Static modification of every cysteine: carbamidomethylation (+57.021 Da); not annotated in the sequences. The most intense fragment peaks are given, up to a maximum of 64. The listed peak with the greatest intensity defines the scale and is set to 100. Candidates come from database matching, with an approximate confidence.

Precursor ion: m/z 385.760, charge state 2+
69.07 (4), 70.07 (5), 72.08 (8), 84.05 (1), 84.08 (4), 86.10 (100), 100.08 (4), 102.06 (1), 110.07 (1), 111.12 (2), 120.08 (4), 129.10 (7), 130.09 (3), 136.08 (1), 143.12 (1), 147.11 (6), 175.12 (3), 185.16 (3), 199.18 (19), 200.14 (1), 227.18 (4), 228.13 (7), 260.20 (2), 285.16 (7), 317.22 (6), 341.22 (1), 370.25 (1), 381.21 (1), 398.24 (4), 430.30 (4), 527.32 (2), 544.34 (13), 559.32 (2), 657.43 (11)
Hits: {"ILNLGIK": 0.99}
Intensity explained: 82%
Cleavages seen: 6 of 6
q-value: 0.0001
Order not shown by the fragments: none
Peak assignments:
imm(K-NH3) 84.08
imm(L/I) 86.10
y1-H2O 129.10
y1-NH3 130.09
y1 147.11
a2 199.18
internal-LN-CO 200.14
b2 227.18
internal-LN 228.13
y2 260.20
internal-NLG 285.16
y3 317.22
b3 341.22
internal-LNLG 398.24
y4 430.30
y5-NH3 527.32
y5 544.34
y6 657.43

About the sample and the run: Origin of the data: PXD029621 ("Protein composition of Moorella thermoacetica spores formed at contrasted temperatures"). Origin (species): Moorella thermoacetica ATCC 39073. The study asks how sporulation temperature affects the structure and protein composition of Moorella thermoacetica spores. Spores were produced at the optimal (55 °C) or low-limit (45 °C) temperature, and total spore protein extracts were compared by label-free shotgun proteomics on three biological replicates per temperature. Sample details: strain: ATCC 39073; material: spores; treatment: sporulation at 55 °C; medium: meat liver agar; extract: total spore protein extract. The proteins had been digested by trypsin. Acquired on Exactive Plus with HCD.